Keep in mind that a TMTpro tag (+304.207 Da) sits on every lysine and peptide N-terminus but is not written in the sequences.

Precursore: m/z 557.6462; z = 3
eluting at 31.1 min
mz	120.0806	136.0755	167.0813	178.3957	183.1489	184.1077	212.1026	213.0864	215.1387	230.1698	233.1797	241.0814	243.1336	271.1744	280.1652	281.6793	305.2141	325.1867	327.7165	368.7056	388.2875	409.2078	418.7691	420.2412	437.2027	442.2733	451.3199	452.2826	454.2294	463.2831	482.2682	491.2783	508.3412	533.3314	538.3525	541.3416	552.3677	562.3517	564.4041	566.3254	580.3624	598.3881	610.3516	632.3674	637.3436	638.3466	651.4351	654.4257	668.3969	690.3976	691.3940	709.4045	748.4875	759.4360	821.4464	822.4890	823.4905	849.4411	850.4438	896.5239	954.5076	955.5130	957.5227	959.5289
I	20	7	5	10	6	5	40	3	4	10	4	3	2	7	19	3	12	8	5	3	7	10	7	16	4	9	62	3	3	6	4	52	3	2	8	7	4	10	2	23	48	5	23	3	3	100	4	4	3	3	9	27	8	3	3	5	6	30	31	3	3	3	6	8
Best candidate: DAFPNLEEK
Estimated probability: 0.99
Mods: only the fixed ones | Chemical formula: C63[13C]14H121N13[15N]4O23 | Mass error: -0.3 ppm | Intensity explained: 69% | From protein: Ubiquitin-binding protein CUE5 (CUE5, Q08412) | Location: 107-115 | Taxon: Saccharomyces cerevisiae | Observed mass: 1669.917 Da | Order not fixed by the main ion series: P4-N5
Peak identities:
m/z 120.08: immonium F
m/z 184.11: int PN-CO
m/z 212.10: int PN
m/z 215.14: int LE-CO
m/z 243.13: int LE
m/z 281.68: y(2)-H2O²⁺
m/z 305.21: whole tag
m/z 325.19: int PNL
m/z 420.24: b(1)
m/z 451.32: y(1)
m/z 454.23: int PNLE
m/z 463.28: a(2)
m/z 491.28: b(2)
m/z 562.35: y(2)-H2O
m/z 580.36: y(2)
m/z 610.35: a(3)
m/z 638.35: b(3)
m/z 691.39: y(3)-H2O
m/z 709.40: y(3)
m/z 821.45: a(5)
m/z 822.49: y(4)
m/z 849.44: b(5)
m/z 850.44: b(5) iso1

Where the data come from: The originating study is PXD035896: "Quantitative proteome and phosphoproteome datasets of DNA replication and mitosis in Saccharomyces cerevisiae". Origin (species): Saccharomyces cerevisiae. Sample conditions: strain: W303; material: cells; genotype: wild type; medium: YEPD (yeast extract, peptone, glucose); method: TMT isobaric labelling. The digesting enzyme was trypsin. Peptides were fragmented with HCD.